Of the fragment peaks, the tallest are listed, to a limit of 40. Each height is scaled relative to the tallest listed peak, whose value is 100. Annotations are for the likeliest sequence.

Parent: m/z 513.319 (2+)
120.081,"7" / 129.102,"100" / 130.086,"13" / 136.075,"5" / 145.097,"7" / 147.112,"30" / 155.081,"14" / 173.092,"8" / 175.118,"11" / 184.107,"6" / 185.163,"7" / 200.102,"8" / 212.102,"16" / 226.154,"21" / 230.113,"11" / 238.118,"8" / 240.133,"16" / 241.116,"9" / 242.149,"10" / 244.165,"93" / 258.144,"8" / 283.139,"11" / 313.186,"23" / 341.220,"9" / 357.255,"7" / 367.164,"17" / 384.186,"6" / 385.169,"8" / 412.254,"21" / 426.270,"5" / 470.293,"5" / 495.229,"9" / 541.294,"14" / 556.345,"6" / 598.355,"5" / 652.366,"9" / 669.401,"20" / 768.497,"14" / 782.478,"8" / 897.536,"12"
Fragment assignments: y_1 +K = 147.11; y_2 +P = 244.17; y_3 +L = 357.26; y_5 +QA = 556.35; y_7 +VI = 768.50; y_8 +E = 897.54; b_2 +KE = 258.14; b_4 +VI = 470.29; b_5 +Q = 598.36; b_6 +A = 669.40; b_7 +L = 782.48; y_1-H2O = 129.10; y_1-NH3 = 130.09; y_2-H2O = 226.15; b_2-H2O = 240.13; b_2-NH3 = 241.12; b_6-NH3 = 652.37; internal QA = 200.10; internal IQ = 242.15; internal IQA = 313.19; internal VIQ = 341.22; internal VIQA = 412.25; internal IQAL = 426.27
First choice: KEVIQALPK
Estimated confidence: 99%
Modified residues: none
Chemical formula: C47H84N12O13
Calculated monoisotopic mass: 1024.6281 Da
Explained intensity: 73%
Bond coverage: 7 of 8
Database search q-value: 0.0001
Species: Mus musculus
Neutral mass: 1024.623 Da
Order not fixed by the main ion series: V3-I4

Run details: Sample origin: Mus musculus. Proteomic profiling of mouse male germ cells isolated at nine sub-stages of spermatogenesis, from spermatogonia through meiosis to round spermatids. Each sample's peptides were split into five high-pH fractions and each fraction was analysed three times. Sample conditions: material: male germ cells; fraction: fraction 3. The protease here was trypsin. Acquisition: HCD on Q Exactive HF.